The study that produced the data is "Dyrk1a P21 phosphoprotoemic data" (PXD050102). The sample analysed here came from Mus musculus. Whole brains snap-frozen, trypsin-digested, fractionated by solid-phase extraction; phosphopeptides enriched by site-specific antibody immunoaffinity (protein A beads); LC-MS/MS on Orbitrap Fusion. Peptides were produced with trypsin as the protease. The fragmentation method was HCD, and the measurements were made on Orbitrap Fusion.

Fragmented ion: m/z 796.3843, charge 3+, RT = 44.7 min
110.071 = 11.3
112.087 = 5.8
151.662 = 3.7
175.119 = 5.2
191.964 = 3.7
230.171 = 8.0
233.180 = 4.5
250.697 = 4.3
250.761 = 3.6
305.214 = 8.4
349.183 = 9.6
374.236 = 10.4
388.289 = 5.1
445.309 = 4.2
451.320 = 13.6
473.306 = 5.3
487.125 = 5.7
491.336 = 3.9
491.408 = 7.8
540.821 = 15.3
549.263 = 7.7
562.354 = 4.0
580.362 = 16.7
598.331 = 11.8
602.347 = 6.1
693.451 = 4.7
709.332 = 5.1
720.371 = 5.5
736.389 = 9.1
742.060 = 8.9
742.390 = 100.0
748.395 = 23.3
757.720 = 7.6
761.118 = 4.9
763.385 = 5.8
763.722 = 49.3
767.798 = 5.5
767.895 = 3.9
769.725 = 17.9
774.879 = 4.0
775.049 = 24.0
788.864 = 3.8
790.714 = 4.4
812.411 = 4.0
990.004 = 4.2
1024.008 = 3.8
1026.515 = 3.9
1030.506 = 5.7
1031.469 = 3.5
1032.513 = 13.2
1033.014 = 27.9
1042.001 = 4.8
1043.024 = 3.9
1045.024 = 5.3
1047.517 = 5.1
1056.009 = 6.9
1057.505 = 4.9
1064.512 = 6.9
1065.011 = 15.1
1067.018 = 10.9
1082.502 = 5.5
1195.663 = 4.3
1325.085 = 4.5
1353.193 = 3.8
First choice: [TMTpro]-S[Phospho]VEM[Oxidation]TEDDK[TMTpro]VAESSR (high)
Elemental formula: C82[13C]14H162N21[15N]4O40PS; Theoretical neutral mass: 2386.1220 Da; Source protein: Serine/threonine-protein kinase WNK3 (Wnk3, Q80XP9); Protein positions: 62-76; Measured neutral mass: 2386.131 Da; Order not fixed by the main ion series: S1-T5, E6-D7, K9-V10, A11-E12
Ions assigned: 112.087 -> immonium R-NH3 | 175.119 -> y1 | 305.214 -> tag ion | 349.183 -> y3 | 473.306 -> b2-H3PO4 | 540.821 -> y7++ | 549.263 -> y5 | 598.331 -> y8++ | 602.347 -> b3-H3PO4 | 720.371 -> y10++ | 763.722 -> precursor-H3PO4+++ | 775.049 -> precursor-CH4SO+++ | 790.714 -> precursor-NH3+++ | 1195.663 -> y8